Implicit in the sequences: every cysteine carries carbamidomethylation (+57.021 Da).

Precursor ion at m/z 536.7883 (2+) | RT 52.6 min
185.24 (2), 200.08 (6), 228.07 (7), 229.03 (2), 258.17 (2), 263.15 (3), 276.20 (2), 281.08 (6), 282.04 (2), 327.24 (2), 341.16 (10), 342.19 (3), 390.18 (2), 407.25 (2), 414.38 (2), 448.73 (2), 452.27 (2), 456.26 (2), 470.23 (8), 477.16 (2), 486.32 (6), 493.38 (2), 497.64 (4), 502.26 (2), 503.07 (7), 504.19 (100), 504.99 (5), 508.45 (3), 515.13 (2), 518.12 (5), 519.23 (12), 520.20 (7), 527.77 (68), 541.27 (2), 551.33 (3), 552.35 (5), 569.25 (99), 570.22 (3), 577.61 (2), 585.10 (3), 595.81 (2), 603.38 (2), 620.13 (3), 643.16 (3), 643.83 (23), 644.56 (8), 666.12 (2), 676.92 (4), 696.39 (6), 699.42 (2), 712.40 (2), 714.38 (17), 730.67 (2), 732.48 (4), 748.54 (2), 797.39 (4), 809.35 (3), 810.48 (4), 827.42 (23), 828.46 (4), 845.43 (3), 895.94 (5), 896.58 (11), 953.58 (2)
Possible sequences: {"NLIEVPMVGT": "99%"}
Formula: C47H81N11O15S
Theoretical neutral mass: 1071.5634 Da
Mass error: -1.3 ppm
Bond coverage: 6 of 9
Order taken from the database: N1-L2, P6-M7, G9-T10
Ions assigned:
a2 200.08
b2 228.07
b3 341.16
b4 470.23
y5 504.19
y5 isotope 504.99
precursor-H2O++ 527.77
a5 541.27
b5-H2O 551.33
b5-NH3 552.35
b5 569.25
b5 isotope 570.22
y6 603.38
y7-H2O 714.38
b7 797.39
y8-H2O 827.42
y8-H2O isotope 828.46
y8 845.43
b8 896.58

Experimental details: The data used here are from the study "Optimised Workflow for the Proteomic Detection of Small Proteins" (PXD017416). Sample organism: Bacillus subtilis subsp. subtilis str. 168. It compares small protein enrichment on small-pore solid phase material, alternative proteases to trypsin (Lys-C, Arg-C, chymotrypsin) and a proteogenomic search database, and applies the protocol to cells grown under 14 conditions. enzyme=trypsin. Precursors were fragmented using CID. Fragments were measured at unit resolution, so match them within 0.5 m/z.